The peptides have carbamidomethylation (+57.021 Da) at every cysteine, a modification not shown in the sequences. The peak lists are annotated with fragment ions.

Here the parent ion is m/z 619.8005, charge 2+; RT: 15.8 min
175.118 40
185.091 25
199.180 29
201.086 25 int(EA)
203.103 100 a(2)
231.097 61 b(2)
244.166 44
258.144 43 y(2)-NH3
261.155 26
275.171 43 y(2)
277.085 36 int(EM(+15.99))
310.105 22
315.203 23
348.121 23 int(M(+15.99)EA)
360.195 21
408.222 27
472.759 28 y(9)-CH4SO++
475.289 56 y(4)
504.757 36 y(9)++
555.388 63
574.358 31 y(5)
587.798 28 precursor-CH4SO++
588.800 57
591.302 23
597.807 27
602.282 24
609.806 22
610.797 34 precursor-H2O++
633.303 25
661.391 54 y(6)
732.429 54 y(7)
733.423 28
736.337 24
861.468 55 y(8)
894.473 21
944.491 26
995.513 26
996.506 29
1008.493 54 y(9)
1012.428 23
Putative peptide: TEM(+15.99)EASVSLQK - 0.99
Molecular formula: C50H87N13O21S
Calculated monoisotopic mass: 1237.5860 Da
Error: +0.3 ppm
Observed mass: 1237.586 Da
Order not fixed by the main ion series: T1-E2, S8-L9, Q10-K11

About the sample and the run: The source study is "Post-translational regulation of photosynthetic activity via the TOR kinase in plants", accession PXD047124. Sample source (organism): Nicotiana benthamiana. Experimental condition: material: leaf; treatment: biotin labelling; time: 2 h; extract: streptavidin enrichment of biotinylated proteins. Enzyme used for proteolysis: trypsin. Instrument: Q Exactive; fragmentation: HCD.